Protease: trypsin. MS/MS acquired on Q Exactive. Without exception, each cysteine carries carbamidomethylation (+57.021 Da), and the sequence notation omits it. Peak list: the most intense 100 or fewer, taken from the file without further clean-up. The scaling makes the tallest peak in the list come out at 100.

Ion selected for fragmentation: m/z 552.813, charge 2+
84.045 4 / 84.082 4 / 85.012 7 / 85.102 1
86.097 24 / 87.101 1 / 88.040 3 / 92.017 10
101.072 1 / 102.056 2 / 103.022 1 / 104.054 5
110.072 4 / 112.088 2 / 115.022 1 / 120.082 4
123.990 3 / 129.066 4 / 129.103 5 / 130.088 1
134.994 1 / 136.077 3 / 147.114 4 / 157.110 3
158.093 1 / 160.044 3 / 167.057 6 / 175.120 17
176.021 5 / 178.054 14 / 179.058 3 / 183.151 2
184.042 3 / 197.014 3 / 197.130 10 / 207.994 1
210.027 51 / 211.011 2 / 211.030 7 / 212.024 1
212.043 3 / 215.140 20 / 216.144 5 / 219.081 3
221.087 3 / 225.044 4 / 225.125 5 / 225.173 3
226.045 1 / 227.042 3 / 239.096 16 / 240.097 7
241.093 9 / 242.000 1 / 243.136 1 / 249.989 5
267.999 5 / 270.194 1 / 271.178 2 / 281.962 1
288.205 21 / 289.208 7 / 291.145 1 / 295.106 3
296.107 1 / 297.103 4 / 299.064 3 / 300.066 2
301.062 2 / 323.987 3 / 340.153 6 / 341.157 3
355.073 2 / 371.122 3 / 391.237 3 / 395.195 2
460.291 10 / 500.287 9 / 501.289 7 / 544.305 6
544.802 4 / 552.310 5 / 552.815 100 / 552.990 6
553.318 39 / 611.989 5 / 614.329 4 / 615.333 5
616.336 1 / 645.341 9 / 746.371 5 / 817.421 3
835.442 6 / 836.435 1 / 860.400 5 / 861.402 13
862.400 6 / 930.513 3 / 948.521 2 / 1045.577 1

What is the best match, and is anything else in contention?
RIPYDTALR, highly likely, 95%

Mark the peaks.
{"175.120": "y1 +R", "288.205": "y2 +L", "460.291": "y4 +TA", "835.442": "y7 +PYD", "948.521": "y8 +I", "270.194": "b2 +RI", "645.341": "b5 +PYD", "817.421": "b7 +TA", "930.513": "b8 +L", "157.110": "y1-18", "158.093": "y1-17", "271.178": "y2-17", "544.305": "precursor-17(2+)", "552.815": "precursor(2+)", "86.097": "immonium L/I", "88.040": "immonium D", "112.088": "immonium R-17", "136.077": "immonium Y", "87.101": "immonium L/I M+1", "289.208": "y2 M+1", "544.802": "precursor-17(2+) M+1", "553.318": "precursor(2+) M+1"}

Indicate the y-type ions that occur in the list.
y1, y2, y4, y7 and y8.

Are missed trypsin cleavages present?
Missed cleavage count: 1; located after R1.

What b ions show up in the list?
b2, b5, b7 and b8.